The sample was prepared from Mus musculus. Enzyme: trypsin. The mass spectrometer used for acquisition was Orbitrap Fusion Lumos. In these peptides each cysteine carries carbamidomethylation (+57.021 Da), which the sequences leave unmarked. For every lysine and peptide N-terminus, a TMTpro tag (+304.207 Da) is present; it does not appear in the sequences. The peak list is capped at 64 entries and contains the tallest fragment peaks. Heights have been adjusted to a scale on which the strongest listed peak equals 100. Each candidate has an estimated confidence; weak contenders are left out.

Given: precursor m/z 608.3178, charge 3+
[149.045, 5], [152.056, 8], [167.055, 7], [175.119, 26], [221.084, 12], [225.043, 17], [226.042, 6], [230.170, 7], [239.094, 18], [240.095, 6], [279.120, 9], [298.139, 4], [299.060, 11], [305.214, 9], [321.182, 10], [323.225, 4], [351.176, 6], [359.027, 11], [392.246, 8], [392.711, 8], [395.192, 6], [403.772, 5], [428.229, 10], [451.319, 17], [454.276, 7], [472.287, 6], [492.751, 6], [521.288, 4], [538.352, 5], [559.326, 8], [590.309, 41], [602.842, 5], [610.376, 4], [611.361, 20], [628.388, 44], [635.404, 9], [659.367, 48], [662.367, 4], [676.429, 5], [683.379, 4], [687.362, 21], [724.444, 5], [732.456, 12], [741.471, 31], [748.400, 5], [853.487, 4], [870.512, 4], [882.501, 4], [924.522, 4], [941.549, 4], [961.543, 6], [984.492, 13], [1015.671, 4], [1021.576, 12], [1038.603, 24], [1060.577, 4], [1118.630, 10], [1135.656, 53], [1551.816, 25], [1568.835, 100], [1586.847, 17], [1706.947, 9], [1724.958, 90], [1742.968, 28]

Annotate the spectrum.
m/z 175.119: y1
m/z 628.388: y5
m/z 741.471: y6
m/z 870.512: y7
m/z 941.549: y8
m/z 1038.603: y9
m/z 1135.656: y10
m/z 392.246: b1
m/z 521.288: b2
m/z 610.376: y5-H2O
m/z 611.361: y5-NH3
m/z 724.444: y6-NH3
m/z 853.487: y7-NH3
m/z 924.522: y8-NH3
m/z 1021.576: y9-NH3
m/z 1118.630: y10-NH3
m/z 559.326: y10-H2O++
m/z 602.842: y11-H3PO4++
m/z 590.309: b3-H3PO4
m/z 687.362: b4-H3PO4
m/z 984.492: b7-H3PO4
m/z 298.139: internal-PAE
m/z 395.192: internal-PPAE
m/z 454.276: internal-PSLR
m/z 305.214: cleaved tag

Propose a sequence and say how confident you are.
SES[Phospho]PPAELPSLRR
Assignment confidence: confident, 99%

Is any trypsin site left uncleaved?
1, namely after R12.

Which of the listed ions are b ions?
b1 and b2.